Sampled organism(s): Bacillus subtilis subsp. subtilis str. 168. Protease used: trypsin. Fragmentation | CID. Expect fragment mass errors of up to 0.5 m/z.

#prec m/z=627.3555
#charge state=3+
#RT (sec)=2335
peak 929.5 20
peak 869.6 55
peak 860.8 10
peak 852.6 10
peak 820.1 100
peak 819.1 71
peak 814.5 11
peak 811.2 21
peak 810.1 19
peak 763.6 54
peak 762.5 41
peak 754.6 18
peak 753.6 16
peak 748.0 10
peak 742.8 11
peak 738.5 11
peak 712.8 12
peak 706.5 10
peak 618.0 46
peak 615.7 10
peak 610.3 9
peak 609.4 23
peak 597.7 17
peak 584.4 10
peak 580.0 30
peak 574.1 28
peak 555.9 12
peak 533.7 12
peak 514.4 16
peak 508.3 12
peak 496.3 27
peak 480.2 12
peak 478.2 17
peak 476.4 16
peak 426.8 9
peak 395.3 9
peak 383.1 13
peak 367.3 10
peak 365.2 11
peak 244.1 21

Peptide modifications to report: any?
No modifications to list.

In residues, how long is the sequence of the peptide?
Residues: 17.

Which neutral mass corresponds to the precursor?
That works out to 1879.045 Da: (m/z − 1.00728) × 3.

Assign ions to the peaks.
244.1 -> y2; 426.8 -> b8++; 476.4 -> b9++; 533.7 -> b10++; 580.0 -> y15+++; 584.4 -> b11++; 706.5 -> y12++; 738.5 -> b7; 753.6 -> b14-H2O++; 762.5 -> b14++; 763.6 -> y13++; 810.1 -> b15-H2O++; 814.5 -> y7; 819.1 -> b15++; 820.1 -> y14++; 852.6 -> b8; 869.6 -> y15++; 929.5 -> y8

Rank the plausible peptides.
AAVLNRINVDTDQIIPK, probability 99%

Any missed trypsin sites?
1 missed, following R6.

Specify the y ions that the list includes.
y2, y7, y8, y12, y13, y14 and y15.

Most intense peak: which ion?
m/z 820.1 represents y14++, namely the last 14 residues (LNRINVDTDQIIPK), charge 2+.